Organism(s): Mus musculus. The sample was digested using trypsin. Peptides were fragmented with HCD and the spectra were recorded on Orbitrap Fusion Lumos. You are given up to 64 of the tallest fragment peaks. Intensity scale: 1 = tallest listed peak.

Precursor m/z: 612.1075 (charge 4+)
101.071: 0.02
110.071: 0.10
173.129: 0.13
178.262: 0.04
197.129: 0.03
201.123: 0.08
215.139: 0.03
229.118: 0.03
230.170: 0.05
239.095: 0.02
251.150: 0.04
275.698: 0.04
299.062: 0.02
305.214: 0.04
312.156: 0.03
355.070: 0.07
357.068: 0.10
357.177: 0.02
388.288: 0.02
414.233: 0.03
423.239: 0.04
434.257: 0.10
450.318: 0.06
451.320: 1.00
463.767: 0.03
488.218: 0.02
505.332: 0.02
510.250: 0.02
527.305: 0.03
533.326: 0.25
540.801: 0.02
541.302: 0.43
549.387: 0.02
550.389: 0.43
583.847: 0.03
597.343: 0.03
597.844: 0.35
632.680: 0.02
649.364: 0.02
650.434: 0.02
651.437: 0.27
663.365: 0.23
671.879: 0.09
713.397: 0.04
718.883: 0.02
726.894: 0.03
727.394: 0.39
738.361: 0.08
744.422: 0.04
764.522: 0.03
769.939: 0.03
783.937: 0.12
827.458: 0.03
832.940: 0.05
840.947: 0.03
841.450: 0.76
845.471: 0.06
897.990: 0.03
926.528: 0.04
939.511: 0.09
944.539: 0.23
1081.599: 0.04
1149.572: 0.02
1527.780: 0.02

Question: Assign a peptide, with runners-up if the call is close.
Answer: [+304.2071]-EVPNTVHLMQLDITVK[+304.2071]
Chance of being right: 0.99

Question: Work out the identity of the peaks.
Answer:
- 451.32: y1
- 550.39: y2
- 275.70: y2++
- 651.44: y3
- 764.52: y4
- 434.26: b1
- 533.33: b2
- 744.42: b4
- 845.47: b5
- 944.54: b6
- 1081.60: b7
- 541.30: b7++
- 597.84: b8++
- 663.37: b9++
- 727.39: b10++
- 783.94: b11++
- 841.45: b12++
- 897.99: b13++
- 827.46: b5-H2O
- 926.53: b6-H2O
- 718.88: b10-NH3++
- 832.94: b12-NH3++
- 939.51: b14-H2O++
- 505.33: a2
- 173.13: TV-CO internal
- 197.13: VP internal
- 201.12: TV internal
- 215.14: IT internal
- 229.12: LD internal
- 251.15: HL internal
- 357.18: QLD internal
- 488.22: MQLD internal
- 510.25: HLMQ internal
- 101.07: imm(Q)
- 110.07: imm(H)
- 305.21: whole tag

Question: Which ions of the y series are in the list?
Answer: y1, y2, y3 and y4.

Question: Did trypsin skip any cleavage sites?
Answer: There are none.